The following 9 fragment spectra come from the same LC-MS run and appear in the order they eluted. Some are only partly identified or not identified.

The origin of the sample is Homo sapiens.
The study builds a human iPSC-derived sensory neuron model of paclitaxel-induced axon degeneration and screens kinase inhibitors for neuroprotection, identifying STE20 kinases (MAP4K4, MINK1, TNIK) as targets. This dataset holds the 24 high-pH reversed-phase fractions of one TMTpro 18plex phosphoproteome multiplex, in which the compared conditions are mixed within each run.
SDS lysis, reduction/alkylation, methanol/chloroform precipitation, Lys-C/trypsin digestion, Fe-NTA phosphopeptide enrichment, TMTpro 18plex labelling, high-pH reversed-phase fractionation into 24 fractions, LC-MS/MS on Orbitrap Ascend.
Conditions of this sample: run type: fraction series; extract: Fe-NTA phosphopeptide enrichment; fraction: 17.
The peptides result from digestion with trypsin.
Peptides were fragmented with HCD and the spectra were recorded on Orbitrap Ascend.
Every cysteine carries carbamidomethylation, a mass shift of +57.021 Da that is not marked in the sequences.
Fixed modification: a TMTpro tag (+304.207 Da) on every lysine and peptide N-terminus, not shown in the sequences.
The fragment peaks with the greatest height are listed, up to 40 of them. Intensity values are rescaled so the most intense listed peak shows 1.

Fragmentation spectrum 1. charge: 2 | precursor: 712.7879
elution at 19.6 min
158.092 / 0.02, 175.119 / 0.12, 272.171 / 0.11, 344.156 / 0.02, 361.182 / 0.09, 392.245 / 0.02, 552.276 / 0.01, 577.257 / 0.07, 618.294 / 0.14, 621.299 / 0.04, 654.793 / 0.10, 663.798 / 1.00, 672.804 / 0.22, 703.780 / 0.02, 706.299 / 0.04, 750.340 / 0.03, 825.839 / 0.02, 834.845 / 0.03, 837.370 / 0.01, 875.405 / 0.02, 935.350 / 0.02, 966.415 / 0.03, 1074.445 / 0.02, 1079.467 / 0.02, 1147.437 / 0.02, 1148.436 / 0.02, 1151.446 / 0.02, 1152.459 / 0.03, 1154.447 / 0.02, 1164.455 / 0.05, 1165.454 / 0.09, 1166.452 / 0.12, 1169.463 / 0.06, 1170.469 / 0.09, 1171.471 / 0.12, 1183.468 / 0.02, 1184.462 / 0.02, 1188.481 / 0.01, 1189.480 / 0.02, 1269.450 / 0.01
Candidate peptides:
- SCS[Phospho]ESEGER (prob. 0.99)
From protein: Bromodomain and PHD finger-containing protein 3 (BRPF3, Q9ULD4) | Protein positions: 980-988
Labelled peaks:
y1-17 158.092
y1 175.119
y3-17 344.156
y3 361.182
b1 392.245
b2 552.276
y5 577.257
b3-98 621.299
precursor-98(2+) 663.798
precursor-18(2+) 703.780
y6 706.299
b4-98 750.340
b5-98 837.370
b5 935.350
b6-98 966.415

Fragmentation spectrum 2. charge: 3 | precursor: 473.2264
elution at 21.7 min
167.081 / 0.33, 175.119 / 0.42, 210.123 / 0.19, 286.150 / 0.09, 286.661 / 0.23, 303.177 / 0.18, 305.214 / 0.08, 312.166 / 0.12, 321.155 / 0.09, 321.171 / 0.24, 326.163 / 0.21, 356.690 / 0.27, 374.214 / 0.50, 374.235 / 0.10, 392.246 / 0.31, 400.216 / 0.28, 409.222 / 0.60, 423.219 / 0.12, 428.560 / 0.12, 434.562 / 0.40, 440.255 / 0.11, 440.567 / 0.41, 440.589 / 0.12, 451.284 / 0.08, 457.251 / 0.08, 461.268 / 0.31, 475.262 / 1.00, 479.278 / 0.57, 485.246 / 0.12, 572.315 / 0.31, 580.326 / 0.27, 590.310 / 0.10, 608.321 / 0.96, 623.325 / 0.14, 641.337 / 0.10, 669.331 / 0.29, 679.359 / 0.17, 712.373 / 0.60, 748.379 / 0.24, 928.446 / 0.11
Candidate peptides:
- SSEAS[Phospho]PTAQR (prob. 0.99)
From protein: BRCA1-associated protein (BRAP, Q7Z569) | Protein positions: 93-102
Labelled peaks:
y1 175.119
y2-17 286.150
y5(2+) 286.661
y2 303.177
whole tag 305.214
y6-98(2+) 321.171
y7-98(2+) 356.690
y3 374.214
b1 392.246
precursor-98(3+) 440.567
a2 451.284
y4-18 457.251
b2-18 461.268
y4 475.262
b2 479.278
y5 572.315
a3 580.326
b3-18 590.310
b3 608.321
y6-98 641.337
b4 679.359
y7-98 712.373
b5-98 748.379
y9-98 928.446

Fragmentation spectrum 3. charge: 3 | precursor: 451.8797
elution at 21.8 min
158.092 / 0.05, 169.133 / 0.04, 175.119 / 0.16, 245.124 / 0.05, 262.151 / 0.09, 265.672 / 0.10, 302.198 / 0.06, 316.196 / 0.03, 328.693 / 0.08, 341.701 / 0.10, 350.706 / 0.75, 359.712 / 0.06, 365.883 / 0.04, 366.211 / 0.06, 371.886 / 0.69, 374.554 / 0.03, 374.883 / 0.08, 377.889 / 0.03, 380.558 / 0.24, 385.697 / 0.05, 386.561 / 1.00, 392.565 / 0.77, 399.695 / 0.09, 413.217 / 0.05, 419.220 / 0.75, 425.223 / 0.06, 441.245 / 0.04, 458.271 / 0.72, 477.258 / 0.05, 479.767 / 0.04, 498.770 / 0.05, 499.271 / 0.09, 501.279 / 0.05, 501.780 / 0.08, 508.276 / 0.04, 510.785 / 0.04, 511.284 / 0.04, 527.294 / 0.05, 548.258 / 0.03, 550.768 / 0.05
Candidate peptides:
- S[Phospho]RTS[Phospho]PVSR (prob. 0.90)
- SRT[Phospho]S[Phospho]PVSR (prob. 0.05)
From protein: Serine/arginine repetitive matrix protein 2 (SRRM2, Q9UQ35) | Protein positions: 1890-1897
Labelled peaks, taking the likeliest candidate:
y1-17 158.092
y1 175.119
y2-17 245.124
y2 262.151
b2-98(2+) 265.672
b3-98(2+) 316.196
b4-98(2+) 399.695
precursor-98(3+) 419.220
y4-17 441.245
y4 458.271
y5-98 527.294

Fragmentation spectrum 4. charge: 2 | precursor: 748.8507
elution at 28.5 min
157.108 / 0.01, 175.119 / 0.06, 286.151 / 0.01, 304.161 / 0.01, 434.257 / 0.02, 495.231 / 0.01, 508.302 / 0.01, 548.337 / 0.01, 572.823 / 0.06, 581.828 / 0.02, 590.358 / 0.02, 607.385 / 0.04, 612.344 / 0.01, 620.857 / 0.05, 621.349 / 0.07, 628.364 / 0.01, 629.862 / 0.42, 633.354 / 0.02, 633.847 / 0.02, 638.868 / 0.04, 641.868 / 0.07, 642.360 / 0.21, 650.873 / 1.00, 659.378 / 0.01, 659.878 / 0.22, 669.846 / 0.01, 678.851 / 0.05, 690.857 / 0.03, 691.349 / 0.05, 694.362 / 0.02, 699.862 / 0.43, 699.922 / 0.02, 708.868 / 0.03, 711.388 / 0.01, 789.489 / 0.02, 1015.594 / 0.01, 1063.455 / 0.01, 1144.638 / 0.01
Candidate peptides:
- ERS[Phospho]LS[Phospho]RER (prob. 0.99)
From protein: Serine/arginine-rich splicing factor 3 (SRSF3, P84103) | Protein positions: 136-143
Labelled peaks:
y1-18 157.108
y1 175.119
y2-18 286.151
y2 304.161
b1 434.257
b2 590.358
b3-98 659.378
precursor-98(2+) 699.862

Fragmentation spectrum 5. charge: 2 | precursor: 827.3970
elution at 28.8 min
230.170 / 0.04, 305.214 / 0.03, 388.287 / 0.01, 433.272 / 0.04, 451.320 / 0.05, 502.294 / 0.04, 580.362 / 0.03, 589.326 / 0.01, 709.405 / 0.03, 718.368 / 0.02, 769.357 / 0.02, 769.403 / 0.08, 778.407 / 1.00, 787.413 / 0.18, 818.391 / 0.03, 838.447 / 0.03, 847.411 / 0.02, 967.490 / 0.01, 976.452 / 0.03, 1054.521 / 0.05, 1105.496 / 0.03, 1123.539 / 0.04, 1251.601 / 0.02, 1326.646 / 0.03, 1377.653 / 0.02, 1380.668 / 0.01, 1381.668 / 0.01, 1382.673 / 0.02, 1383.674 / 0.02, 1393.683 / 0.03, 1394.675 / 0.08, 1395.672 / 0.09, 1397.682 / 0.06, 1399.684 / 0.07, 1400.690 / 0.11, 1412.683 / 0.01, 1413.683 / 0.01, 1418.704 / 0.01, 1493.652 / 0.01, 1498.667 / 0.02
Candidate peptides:
- QS[Phospho]SEEEEK (prob. 0.98)
From protein: Zinc transporter SLC39A7 (SLC39A7, Q92504) | Protein positions: 274-281
Labelled peaks:
whole tag 305.214
b1 433.272
y1 451.320
b2-98 502.294
y2 580.362
b3-98 589.326
y3 709.405
b4-98 718.368
precursor-98(2+) 778.407
precursor-18(2+) 818.391
y4 838.447
b5-98 847.411
y5 967.490
b6-98 976.452
y6 1054.521
b7-98 1105.496
y7-98 1123.539

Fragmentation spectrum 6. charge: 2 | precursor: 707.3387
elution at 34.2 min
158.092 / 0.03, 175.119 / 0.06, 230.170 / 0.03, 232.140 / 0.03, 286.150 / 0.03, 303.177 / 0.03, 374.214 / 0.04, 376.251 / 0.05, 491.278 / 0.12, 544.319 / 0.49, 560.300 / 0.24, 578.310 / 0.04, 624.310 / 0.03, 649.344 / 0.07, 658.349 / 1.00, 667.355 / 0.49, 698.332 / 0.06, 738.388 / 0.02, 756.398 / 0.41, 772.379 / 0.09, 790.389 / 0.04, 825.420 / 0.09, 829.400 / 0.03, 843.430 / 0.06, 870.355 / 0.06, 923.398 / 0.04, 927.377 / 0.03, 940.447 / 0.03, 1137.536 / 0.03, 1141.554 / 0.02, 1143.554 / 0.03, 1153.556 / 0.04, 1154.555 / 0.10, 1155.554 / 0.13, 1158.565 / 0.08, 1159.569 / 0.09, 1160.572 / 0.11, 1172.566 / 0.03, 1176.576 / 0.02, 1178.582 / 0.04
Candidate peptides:
- ADS[Phospho]PDGLAAGR (prob. 0.99)
From protein: KN motif and ankyrin repeat domain-containing protein 3 (KANK3, Q6NY19) | Protein positions: 269-279
Labelled peaks:
y1-17 158.092
y1 175.119
y2 232.140
y3-17 286.150
y3 303.177
y4 374.214
b1 376.251
b2 491.278
y6 544.319
b3-98 560.300
precursor-98(2+) 658.349
precursor-18(2+) 698.332
y8-18 738.388
y8 756.398
b5-98 772.379
y9-98 825.420
b6-98 829.400
b5 870.355
y9 923.398
b6 927.377
y10-98 940.447

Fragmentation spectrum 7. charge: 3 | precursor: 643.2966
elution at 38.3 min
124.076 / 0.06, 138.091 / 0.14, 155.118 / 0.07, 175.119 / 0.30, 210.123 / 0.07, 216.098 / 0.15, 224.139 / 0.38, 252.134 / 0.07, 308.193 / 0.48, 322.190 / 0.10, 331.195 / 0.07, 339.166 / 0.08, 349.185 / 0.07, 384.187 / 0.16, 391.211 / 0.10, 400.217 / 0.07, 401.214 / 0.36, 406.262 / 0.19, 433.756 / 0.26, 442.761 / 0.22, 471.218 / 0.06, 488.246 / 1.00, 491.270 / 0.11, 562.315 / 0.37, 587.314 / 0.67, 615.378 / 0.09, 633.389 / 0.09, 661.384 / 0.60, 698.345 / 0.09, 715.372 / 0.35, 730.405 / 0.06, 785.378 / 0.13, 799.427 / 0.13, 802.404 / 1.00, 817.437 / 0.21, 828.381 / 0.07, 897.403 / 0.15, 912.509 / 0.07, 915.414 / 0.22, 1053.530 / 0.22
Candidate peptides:
- TSS[Phospho]VS[Phospho]SISQVSPER (prob. 0.55)
- TS[Phospho]SVS[Phospho]SISQVSPER (prob. 0.35)
From protein: Phosphatidylinositol 4-kinase alpha (PI4KA, P42356) | Protein positions: 255-268
Labelled peaks, taking the likeliest candidate:
y1 175.119
int SQ 216.098
y6-18(2+) 349.185
y3-17 384.187
y3 401.214
b1 406.262
y4-17 471.218
y4 488.246
b3-98 562.315
y5 587.314
b4-98 661.384
y6-17 698.345
y6 715.372
y7-17 785.378
y7 802.404
b5-98 828.381
b6-98 915.414

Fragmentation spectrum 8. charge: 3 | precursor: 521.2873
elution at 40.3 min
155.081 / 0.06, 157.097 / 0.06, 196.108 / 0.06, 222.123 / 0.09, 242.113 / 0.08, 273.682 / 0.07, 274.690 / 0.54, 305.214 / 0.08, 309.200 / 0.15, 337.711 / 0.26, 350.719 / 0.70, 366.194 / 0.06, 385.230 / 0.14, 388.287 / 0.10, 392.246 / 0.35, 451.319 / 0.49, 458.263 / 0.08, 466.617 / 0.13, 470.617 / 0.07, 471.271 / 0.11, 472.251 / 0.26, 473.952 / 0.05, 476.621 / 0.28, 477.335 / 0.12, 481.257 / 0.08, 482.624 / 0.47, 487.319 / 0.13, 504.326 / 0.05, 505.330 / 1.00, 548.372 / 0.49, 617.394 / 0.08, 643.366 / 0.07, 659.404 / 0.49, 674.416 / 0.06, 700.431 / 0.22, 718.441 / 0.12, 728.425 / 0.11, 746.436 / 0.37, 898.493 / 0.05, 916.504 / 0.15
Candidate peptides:
- SLPGSTS[Phospho]PK (prob. 0.99)
From protein: Potassium voltage-gated channel subfamily B member 1 (KCNB1, Q14721) | Protein positions: 777-785
Labelled peaks:
int PG 155.081
int PGS 242.113
y2(2+) 274.690
whole tag 305.214
y3-98(2+) 309.200
b1 392.246
y1 451.319
a2 477.335
b2-18 487.319
b2 505.330
y2 548.372
y3-98 617.394
b4 659.404
y4-98 718.441
b5-18 728.425
b5 746.436
b7-98 916.504

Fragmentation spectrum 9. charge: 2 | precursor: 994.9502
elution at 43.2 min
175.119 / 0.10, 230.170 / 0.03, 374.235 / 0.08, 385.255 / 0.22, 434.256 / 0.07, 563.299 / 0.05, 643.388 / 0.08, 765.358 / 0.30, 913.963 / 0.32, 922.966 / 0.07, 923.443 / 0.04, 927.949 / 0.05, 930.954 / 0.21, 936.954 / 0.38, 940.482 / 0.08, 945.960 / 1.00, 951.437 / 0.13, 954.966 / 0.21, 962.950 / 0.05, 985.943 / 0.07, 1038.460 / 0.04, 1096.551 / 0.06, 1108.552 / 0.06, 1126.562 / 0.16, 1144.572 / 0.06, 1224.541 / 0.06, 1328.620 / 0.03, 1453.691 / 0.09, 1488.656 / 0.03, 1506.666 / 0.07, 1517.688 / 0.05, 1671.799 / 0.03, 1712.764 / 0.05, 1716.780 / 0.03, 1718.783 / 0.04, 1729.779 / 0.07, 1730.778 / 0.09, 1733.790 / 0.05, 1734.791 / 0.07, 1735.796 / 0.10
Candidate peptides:
- EESDWPASGSSS[Phospho]PLR (prob. 0.65)
- EESDWPAS[Phospho]GSSSPLR (prob. 0.10)
- EESDWPASGS[Phospho]SSPLR (prob. 0.05)
- EESDWPASGSS[Phospho]SPLR (prob. 0.05)
From protein: PHD finger protein 23 (PHF23, Q9BUL5) | Protein positions: 53-67
Labelled peaks, taking the likeliest candidate:
y1 175.119
y3 385.255
b1 434.256
b2 563.299
b4 765.358
a5 923.443
y10-98 940.482
precursor-98(2+) 945.960
b5 951.437
precursor-18(2+) 985.943
y10 1038.460
y11-98 1126.562
y11 1224.541
y13-98 1328.620
b12-98 1506.666